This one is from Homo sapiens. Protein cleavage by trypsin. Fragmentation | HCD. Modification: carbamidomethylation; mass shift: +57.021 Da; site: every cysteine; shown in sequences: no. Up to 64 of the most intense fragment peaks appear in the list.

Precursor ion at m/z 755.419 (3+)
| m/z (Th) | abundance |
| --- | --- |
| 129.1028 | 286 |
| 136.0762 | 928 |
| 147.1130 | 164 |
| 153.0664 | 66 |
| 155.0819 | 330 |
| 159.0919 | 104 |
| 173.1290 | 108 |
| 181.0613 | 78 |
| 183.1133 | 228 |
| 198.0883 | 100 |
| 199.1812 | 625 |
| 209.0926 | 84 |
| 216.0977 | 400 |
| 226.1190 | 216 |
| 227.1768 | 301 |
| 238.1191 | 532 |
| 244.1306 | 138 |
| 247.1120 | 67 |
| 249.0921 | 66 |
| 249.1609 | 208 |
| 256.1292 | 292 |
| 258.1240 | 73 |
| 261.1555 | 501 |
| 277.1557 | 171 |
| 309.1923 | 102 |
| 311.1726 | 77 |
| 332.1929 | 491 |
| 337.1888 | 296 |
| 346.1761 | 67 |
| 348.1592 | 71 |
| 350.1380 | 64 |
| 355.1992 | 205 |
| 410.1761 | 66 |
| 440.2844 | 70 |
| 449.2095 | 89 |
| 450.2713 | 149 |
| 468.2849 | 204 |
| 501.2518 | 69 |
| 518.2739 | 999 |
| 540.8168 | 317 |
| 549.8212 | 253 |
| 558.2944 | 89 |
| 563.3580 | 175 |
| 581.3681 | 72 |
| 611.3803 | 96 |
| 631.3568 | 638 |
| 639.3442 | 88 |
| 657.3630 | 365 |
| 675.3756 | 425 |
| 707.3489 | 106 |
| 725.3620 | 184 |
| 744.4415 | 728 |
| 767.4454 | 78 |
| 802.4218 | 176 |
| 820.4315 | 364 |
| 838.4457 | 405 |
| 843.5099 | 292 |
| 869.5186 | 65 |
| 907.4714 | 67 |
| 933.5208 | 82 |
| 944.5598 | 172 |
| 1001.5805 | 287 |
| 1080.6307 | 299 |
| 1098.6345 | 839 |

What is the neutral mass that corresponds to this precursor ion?
Mass (neutral) 2263.235 Da, computed as (m/z − 1.00728) × 3.

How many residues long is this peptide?
20 amino acid residues.

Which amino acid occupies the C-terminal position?
Lysine, symbol K.

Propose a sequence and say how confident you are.
LLTTM[Oxidation]VYLSQPGTVLLWANK
Probability: 99%

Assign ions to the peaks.
129.1028,y1-H2O
136.0762,Imm-Y
147.1130,y1
155.0819,int(PG)
159.0919,Imm-W
198.0883,int(SQ-H2O)
199.1812,a2
216.0977,int(SQ)
226.1190,int(QP)
227.1768,b2
238.1191,int(PGT-H2O)
244.1306,y2-NH3
247.1120,int(M[Oxidation]V)
249.0921,int(TM[Oxidation])
249.1609,int(YL-CO)
256.1292,int(PGT)
258.1240,int(WA)
261.1555,y2
277.1557,int(YL)
332.1929,y3
348.1592,int(TM[Oxidation]V)
350.1380,int(TTM[Oxidation])
355.1992,int(PGTV)
410.1761,int(M[Oxidation]VY)
449.2095,int(TTM[Oxidation]V)
468.2849,int(PGTVL)
501.2518,y4-NH3
518.2739,y4
540.8168,y10-H2O²⁺
549.8212,y10²⁺
558.2944,b5-H2O
581.3681,int(PGTVLL)
611.3803,b6-CH4SO
631.3568,y5
657.3630,y12²⁺
675.3756,b6
744.4415,y6
820.4315,b7-H2O
838.4457,b7
843.5099,y7
933.5208,b8-H2O
944.5598,y8
1001.5805,y9
1080.6307,y10-H2O
1098.6345,y10

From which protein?
Protein-lysine methyltransferase METTL21C (METTL21C, Q5VZV1), residues 205 to 224.

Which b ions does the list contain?
b2, b6 and b7.